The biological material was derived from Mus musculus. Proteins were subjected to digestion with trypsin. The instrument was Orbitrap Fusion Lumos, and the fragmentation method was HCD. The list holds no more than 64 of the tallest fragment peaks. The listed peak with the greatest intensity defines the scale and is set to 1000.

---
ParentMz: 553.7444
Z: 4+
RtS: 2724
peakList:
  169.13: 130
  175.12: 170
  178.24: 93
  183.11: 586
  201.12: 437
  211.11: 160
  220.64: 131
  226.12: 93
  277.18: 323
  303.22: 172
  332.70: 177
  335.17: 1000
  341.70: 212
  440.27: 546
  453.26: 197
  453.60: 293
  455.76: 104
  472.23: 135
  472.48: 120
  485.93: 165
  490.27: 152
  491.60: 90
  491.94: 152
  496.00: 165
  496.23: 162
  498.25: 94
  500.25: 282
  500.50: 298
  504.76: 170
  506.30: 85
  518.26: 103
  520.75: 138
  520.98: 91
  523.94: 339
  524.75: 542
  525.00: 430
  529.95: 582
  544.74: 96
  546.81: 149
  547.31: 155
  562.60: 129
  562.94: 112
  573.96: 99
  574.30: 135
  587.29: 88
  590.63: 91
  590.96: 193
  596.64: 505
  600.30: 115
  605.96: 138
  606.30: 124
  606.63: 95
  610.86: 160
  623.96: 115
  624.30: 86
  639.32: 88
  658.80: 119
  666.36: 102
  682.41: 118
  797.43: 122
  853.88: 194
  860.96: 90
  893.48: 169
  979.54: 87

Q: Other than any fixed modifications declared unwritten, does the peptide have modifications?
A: Yes, the peptide bears phosphorylation on S3 and phosphorylation on S10.

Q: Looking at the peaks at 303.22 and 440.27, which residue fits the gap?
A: Difference 137.05, in line with histidine (H) (residue mass 137.06).

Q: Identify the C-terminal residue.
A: Lysine, K.

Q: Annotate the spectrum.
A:
y2 303.22
y3 440.27
y3++ 220.64
y4++ 277.18
y5++ 341.70
y6 797.43
y7++ 455.76
y11+++ 485.93
y13+++ 562.60
y5-H2O++ 332.70
y7-NH3 893.48
y8-H3PO4 979.54
y8-H3PO4++ 490.27
y9-H3PO4++ 546.81
y9-NH3++ 587.29
y10-H3PO4++ 610.86
b2-H2O 211.11
a2 201.12
y9-H3PO4++ iso1 547.31

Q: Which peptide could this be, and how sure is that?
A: EVS[Phospho]MDDHKLS[Phospho]LDELHRK
How sure: almost certain

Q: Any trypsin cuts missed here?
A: 2 found, after K8 and R16.

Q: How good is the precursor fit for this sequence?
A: The m/z should be 553.7431 in theory, so the error is +2.4 ppm.